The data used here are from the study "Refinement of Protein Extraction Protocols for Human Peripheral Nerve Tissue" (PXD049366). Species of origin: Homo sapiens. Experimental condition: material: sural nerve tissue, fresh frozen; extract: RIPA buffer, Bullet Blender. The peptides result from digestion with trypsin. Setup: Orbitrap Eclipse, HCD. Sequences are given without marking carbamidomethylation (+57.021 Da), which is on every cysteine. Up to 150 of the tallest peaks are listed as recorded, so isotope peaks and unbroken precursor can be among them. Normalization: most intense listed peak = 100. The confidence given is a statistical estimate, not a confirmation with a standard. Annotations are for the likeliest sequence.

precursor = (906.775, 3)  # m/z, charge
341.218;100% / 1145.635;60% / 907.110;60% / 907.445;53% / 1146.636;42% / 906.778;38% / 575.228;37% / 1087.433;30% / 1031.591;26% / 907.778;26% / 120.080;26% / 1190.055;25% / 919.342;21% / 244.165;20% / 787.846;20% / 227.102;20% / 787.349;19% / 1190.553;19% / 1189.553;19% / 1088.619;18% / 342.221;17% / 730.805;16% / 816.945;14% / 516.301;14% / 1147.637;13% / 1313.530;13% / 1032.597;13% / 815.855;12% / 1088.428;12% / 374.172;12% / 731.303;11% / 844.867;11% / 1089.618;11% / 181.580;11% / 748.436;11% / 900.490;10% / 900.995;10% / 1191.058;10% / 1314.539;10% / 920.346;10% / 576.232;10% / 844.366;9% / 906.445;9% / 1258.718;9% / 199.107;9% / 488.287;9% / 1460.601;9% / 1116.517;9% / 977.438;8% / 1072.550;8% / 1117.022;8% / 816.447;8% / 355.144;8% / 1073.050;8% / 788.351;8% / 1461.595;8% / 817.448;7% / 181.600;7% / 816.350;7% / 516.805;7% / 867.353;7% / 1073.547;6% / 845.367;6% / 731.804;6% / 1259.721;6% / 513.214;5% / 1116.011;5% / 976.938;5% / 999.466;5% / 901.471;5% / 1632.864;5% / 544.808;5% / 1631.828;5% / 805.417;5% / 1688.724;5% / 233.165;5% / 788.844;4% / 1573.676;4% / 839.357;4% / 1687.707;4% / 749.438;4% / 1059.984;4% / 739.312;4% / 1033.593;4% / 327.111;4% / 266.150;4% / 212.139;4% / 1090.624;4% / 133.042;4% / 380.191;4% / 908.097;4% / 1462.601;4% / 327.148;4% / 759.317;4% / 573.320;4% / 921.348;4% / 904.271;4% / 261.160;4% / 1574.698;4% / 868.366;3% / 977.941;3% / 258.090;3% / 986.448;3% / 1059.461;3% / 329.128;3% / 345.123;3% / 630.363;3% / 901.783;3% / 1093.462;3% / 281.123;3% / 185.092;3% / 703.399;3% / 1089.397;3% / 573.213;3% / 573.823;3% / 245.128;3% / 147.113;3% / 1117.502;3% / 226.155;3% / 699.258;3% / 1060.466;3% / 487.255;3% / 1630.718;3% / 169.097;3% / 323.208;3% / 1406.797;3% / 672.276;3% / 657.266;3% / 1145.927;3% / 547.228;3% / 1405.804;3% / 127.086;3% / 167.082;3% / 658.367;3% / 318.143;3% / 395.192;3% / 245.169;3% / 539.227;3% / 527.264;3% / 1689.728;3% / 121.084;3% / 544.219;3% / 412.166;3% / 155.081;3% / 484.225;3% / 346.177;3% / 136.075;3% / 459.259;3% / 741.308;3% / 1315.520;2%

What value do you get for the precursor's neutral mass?
(m/z − 1.00728) × 3 = 2717.303 Da.

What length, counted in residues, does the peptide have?
The peptide is 25 residues long.

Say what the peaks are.
120.080,immonium F
121.084,immonium F isotope
127.086,internal GP-CO
133.042,immonium C(cam)
136.075,immonium Y
147.113,y1
155.081,internal GP
167.082,internal PS-H2O
169.097,internal PA
185.092,internal PS
199.107,internal PE-CO
226.155,y2-H2O
227.102,internal PE
233.165,internal FL-CO
244.165,y2
245.128,internal FP
245.169,y2 isotope
258.090,internal PC
261.160,internal FL
266.150,internal PAP
318.143,b3
323.208,y3-H2O
327.111,internal CPS-H2O
329.128,internal CPA
341.218,y3
342.221,y3 isotope
345.123,internal CPS
355.144,internal PPC
374.172,internal PEF
395.192,internal PAPE
412.166,internal GPPC
459.259,y8-NH3^2+
487.255,internal PEFL
488.287,y4
513.214,internal PSCPA
516.301,y9^2+
516.805,y9^2+ isotope
539.227,internal PPCPS
544.808,y10^2+
573.320,y11^2+
573.823,y11^2+ isotope
575.228,b5
576.232,b5 isotope
672.276,b6
699.258,internal PPCPSC
703.399,y13^2+
741.308,b7-H2O
748.436,y6
749.438,y6 isotope
759.317,b7
816.447,y15^2+
816.945,y15^2+ isotope
817.448,y15^2+ 2nd isotope
900.490,y17^2+
900.995,y17^2+ isotope
906.778,precursor^3+
907.110,precursor^3+ isotope
907.445,precursor^3+ 2nd isotope
907.778,precursor^3+ 3rd isotope
919.342,b8
920.346,b8 isotope
921.348,b8 2nd isotope
1031.591,y9
1032.597,y9 isotope
1033.593,y9 2nd isotope
1072.550,y20^2+
1073.050,y20^2+ isotope
1073.547,y20^2+ 2nd isotope
1087.433,b10
1088.428,b10 isotope
1088.619,y10
1089.618,y10 isotope
1090.624,y10 2nd isotope
1145.635,y11
1146.636,y11 isotope
1147.637,y11 2nd isotope
1258.718,y12
1259.721,y12 isotope
1313.530,b12
1314.539,b12 isotope
1405.804,y13
1406.797,y13 isotope
1460.601,b13
1461.595,b13 isotope
1462.601,b13 2nd isotope
1573.676,b14
1630.718,b15
1687.707,b16
1688.724,b16 isotope
1689.728,b16 2nd isotope

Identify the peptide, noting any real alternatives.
{"YGPPCPSCPAPEFLGGPSVFLFPPK": "99%"}

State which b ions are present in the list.
b3, b5, b6, b7, b8, b10, b12, b13, b14, b15 and b16.

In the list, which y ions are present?
y1, y2, y3, y4, y6, y9, y10, y11, y12, y13, y15, y17 and y20.

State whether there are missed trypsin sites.
There are none.

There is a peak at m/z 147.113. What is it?
Assignment for m/z 147.113: y1, i.e. the last residue (K), charge 1+.